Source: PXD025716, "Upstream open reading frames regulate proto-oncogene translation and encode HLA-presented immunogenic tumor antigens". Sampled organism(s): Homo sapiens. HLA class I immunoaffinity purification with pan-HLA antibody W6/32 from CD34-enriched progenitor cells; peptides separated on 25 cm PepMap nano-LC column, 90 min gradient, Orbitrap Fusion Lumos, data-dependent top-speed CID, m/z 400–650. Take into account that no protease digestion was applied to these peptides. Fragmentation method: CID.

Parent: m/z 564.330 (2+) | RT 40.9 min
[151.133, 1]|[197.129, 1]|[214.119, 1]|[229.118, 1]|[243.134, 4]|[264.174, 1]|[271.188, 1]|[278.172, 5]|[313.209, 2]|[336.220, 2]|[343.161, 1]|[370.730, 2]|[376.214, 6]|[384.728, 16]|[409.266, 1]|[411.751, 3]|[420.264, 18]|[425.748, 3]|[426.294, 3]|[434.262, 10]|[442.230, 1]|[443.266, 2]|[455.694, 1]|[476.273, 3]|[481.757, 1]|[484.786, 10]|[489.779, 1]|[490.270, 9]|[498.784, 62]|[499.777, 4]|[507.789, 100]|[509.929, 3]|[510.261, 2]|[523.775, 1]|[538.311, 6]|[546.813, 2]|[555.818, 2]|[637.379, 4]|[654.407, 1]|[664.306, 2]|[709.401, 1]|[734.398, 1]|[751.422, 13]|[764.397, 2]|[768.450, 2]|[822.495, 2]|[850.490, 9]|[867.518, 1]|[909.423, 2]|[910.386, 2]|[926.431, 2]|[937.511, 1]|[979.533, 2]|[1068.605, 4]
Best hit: RRIEVNVEL
ID confidence: very strong
PTMs: none
Elemental formula: C48H86N16O15
Intensity explained: 49%
Cleavages seen: 7 of 8
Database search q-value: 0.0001
Neutral mass: 1126.645 Da
Stretches of unproven order: none
Identified fragments:
313.209  b2 +RR
426.294  b3 +I
278.172  b4 2+ +E
654.407  b5 +V
768.450  b6 +N
384.728  b6 2+
867.518  b7 +V
434.262  b7 2+
498.784  b8 2+ +E
243.134  y2-H2O
409.266  b3-NH3
538.311  b4-NH3
637.379  b5-NH3
751.422  b6-NH3
376.214  b6-NH3 2+
850.490  b7-NH3
425.748  b7-NH3 2+
979.533  b8-NH3
489.779  b8-H2O 2+
490.270  b8-NH3 2+
555.818  precursor-NH3 2+
214.119  int. VN
229.118  int. EV
343.161  int. EVN
442.230  int. EVNV